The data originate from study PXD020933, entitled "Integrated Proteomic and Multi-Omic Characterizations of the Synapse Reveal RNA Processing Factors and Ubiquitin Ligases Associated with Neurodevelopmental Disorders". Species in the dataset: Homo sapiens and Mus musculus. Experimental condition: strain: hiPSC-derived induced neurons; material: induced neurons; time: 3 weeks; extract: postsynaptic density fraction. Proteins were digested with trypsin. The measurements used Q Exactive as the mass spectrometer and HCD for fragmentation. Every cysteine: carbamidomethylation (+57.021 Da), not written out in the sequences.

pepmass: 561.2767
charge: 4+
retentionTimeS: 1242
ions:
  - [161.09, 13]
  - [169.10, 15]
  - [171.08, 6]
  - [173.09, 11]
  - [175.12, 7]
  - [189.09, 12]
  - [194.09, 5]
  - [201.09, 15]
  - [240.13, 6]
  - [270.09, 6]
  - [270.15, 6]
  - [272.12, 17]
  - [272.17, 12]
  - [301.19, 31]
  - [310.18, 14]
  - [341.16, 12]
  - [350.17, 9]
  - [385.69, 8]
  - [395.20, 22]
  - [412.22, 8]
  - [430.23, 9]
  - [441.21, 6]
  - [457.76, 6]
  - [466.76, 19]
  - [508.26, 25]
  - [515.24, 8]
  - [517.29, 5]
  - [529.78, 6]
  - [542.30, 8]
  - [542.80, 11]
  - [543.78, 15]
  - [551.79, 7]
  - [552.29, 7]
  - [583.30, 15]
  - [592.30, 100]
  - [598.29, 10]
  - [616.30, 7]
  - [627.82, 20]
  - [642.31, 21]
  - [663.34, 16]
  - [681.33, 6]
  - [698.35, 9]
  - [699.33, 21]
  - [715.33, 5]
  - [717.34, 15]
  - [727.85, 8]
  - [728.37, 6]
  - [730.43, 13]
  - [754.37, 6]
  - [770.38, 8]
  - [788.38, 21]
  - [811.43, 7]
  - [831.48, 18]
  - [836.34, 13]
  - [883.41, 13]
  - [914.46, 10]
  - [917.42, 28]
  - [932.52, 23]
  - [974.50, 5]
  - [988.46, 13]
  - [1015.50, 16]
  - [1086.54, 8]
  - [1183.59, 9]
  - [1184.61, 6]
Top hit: [Acetyl]-KGEGTTTAEAAPATGSKPDEPGK [0.75]
Measured neutral mass: 2241.078 Da
Explained peaks:
mz,ion
301.19,y3
430.23,y4
642.31,y6
914.46,y9
1015.50,y10
508.26,y10^2
1086.54,y11
543.78,y11^2
1183.59,y12
592.30,y12^2
395.20,y12^3
627.82,y13^2
663.34,y14^2
727.85,y15^2
515.24,b5
616.30,b6
717.34,b7
788.38,b8
917.42,b9
988.46,b10
699.33,b22^3
412.22,y4-H2O
583.30,y12-H2O^2
754.37,y16-H2O^2
598.29,b6-H2O
350.17,b7-H2O^2
770.38,b8-H2O
385.69,b8-H2O^2
169.10,internal AP
173.09,internal TA
201.09,internal AE
240.13,internal AAP
270.15,internal PAT
272.12,internal AEA
542.30,internal PATGSK